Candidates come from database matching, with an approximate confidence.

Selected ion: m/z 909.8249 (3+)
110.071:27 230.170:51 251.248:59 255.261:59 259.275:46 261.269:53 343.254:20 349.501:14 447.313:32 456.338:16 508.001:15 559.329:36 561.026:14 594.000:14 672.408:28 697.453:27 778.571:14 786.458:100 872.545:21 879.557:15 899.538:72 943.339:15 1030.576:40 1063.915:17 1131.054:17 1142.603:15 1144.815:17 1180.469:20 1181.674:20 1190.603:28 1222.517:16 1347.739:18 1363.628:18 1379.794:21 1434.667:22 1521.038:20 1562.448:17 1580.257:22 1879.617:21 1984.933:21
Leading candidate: (+229.16)-LTDLNLMC(+57.02)NEIGAVGAEHIAK(+229.16)
How sure: 0.99
Monoisotopic mass: 2726.4501 Da
Bond coverage: 11 of 20
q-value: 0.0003
Order not fixed by the main ion series: N9-I11, G12-E17, H18-I19, A20-K21
Peak assignments:
110.071 27 immonium H
230.170 51 intact tag
251.248 59 ?
255.261 59 ?
259.275 46 ?
261.269 53 ?
343.254 20 b1
349.501 14 ?
447.313 32 y2
456.338 16 ?
508.001 15 ?
559.329 36 b3
561.026 14 ?
594.000 14 ?
672.408 28 b4
697.453 27 y4
778.571 14 ?
786.458 100 b5
872.545 21 ?
879.557 15 ?
899.538 72 b6
943.339 15 ?
1030.576 40 b7
1063.915 17 ?
1131.054 17 ?
1142.603 15 y19^2
1144.815 17 ?
1180.469 20 ?
1181.674 20 y10
1190.603 28 b8
1222.517 16 ?
1347.739 18 ?
1363.628 18 ?
1379.794 21 ?
1434.667 22 ?
1521.038 20 ?
1562.448 17 ?
1580.257 22 ?
1879.617 21 ?
1984.933 21 ?

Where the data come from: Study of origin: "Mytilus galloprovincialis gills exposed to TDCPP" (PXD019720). In terms of species, the sample is from Mytilus galloprovincialis. Recorded for this sample: run type: fraction series; material: gills; mixed conditions: control, solvent control (acetone) and TDCPP 10 µg/L at 7 and 28 days; extract: high pH reversed-phase peptide fraction; fraction: fraction 5. Digested with trypsin. Instrument | LTQ Orbitrap Elite.